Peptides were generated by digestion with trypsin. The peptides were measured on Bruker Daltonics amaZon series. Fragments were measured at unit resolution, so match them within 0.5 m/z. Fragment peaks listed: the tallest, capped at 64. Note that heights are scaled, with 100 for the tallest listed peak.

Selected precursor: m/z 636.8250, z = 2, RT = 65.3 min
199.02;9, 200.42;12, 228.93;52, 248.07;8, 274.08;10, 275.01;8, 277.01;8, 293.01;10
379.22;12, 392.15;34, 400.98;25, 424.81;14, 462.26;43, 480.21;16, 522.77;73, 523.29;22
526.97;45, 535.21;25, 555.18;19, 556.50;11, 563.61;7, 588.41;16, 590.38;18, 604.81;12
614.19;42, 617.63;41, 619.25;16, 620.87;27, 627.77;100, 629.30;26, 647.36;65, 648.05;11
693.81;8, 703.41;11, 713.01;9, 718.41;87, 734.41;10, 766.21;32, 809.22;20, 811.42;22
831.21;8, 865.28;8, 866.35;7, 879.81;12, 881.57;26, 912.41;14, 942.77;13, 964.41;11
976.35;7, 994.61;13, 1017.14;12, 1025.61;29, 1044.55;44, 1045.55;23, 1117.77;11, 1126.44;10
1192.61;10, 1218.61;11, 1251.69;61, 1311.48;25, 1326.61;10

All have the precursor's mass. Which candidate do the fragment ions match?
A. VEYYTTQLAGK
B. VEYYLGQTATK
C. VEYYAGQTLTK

C, sequence VEYYAGQTLTK. Series b and y, matched ions: 10 for A, 11 for B and 15 for C.

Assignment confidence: near certain, 99%
Peak identities:
mz,ion
248.07,y2
462.26,y4
590.38,y5
647.36,y6
718.41,y7
881.57,y8
1044.55,y9
522.77,y9++
228.93,b2
392.15,b3
555.18,b4
811.42,b7
912.41,b8
1025.61,b9
1126.44,b10
627.77,parent-H2O++
1045.55,y9 isotope